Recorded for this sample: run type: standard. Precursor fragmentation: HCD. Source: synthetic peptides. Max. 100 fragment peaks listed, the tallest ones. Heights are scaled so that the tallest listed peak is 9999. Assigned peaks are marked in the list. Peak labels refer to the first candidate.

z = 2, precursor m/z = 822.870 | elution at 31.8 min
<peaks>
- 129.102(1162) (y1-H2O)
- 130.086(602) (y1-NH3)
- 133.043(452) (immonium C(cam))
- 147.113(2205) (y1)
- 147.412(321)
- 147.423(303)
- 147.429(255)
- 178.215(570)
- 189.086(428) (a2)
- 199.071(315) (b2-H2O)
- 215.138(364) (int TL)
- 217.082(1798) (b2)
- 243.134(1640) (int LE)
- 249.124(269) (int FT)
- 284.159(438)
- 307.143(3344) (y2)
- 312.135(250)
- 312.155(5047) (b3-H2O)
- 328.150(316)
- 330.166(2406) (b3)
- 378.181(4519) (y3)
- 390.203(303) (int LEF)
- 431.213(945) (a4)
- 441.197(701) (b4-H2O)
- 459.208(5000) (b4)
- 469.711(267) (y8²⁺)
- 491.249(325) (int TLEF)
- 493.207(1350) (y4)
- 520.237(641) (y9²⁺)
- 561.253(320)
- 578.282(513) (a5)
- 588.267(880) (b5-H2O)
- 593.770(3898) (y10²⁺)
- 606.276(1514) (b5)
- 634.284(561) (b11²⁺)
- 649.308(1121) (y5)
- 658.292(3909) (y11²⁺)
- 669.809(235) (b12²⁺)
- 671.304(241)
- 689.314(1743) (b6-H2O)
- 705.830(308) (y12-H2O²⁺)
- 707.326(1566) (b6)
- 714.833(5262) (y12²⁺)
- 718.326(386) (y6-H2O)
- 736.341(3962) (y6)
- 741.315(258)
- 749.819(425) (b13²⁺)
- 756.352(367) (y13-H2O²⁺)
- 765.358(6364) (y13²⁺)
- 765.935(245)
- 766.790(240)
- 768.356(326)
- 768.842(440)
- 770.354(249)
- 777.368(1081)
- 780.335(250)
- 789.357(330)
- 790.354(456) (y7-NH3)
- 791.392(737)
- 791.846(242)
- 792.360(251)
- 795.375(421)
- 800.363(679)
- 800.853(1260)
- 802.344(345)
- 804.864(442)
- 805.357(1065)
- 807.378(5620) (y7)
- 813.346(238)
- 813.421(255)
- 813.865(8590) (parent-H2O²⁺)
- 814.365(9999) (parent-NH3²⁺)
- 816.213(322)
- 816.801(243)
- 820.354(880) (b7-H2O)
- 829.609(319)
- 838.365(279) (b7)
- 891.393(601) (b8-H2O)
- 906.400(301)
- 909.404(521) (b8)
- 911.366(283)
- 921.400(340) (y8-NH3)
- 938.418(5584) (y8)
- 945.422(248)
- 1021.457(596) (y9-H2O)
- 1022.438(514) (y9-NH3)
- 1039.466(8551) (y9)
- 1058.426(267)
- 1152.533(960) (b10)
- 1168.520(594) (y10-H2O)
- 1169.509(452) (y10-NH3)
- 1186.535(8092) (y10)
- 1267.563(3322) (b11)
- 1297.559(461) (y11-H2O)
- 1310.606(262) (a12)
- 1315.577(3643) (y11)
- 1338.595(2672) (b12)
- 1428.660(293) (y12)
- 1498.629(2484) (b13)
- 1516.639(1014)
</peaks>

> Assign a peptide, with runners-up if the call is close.
  DTLEFTMASRDAC[+57.0215]K (very high, 99%)

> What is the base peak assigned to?
Peak m/z 814.365 -> parent-NH3²⁺: the whole peptide after loss of ammonia.